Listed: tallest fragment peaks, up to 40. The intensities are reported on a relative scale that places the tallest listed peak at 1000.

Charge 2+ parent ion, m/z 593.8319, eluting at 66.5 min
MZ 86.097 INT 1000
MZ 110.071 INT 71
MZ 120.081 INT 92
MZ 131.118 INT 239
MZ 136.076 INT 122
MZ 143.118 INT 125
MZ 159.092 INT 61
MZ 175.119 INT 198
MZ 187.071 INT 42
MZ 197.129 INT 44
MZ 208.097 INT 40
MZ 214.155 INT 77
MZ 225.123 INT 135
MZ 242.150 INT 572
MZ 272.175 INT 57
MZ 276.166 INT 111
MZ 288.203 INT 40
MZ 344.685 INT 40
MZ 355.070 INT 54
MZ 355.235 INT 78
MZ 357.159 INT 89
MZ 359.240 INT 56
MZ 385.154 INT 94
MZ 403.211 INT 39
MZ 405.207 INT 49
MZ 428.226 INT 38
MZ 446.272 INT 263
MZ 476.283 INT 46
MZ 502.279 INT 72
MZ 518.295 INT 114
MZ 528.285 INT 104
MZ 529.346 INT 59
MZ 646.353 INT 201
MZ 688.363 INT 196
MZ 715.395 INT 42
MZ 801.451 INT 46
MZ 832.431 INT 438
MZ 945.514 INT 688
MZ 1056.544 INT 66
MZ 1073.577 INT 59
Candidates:
1) IQLWQLETR - 0.99
Modified residues: none
Molecular formula: C54H87N15O15
Matched intensity: 67%
Source protein: Chaperone protein ClpB (clpB, A1AY35)
Position in protein: 775-783
Taxon: Paracoccus denitrificans
Fragment annotation:
MZ 86.097 INT 1000 immonium L/I
MZ 110.071 INT 71 none
MZ 120.081 INT 92 none
MZ 131.118 INT 239 none
MZ 136.076 INT 122 none
MZ 143.118 INT 125 none
MZ 159.092 INT 61 immonium W
MZ 175.119 INT 198 y_1
MZ 187.071 INT 42 none
MZ 197.129 INT 44 none
MZ 208.097 INT 40 none
MZ 214.155 INT 77 a_2
MZ 225.123 INT 135 b_2-NH3
MZ 242.150 INT 572 b_2
MZ 272.175 INT 57 none
MZ 276.166 INT 111 y_2
MZ 288.203 INT 40 none
MZ 344.685 INT 40 none
MZ 355.070 INT 54 none
MZ 355.235 INT 78 b_3
MZ 357.159 INT 89 none
MZ 359.240 INT 56 none
MZ 385.154 INT 94 none
MZ 403.211 INT 39 none
MZ 405.207 INT 49 y_3
MZ 428.226 INT 38 int. QLW
MZ 446.272 INT 263 none
MZ 476.283 INT 46 none
MZ 502.279 INT 72 none
MZ 518.295 INT 114 y_4
MZ 528.285 INT 104 y_8-H2O^2
MZ 529.346 INT 59 none
MZ 646.353 INT 201 y_5
MZ 688.363 INT 196 none
MZ 715.395 INT 42 none
MZ 801.451 INT 46 none
MZ 832.431 INT 438 y_6
MZ 945.514 INT 688 y_7
MZ 1056.544 INT 66 y_8-NH3
MZ 1073.577 INT 59 y_8

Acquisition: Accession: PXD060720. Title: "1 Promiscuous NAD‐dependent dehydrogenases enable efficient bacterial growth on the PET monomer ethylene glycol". The sample was sourced from Paracoccus denitrificans SD1. Conditions of this sample: material: cells. Peptides were generated by digestion with trypsin. Measured on Orbitrap Exploris 480 (HCD).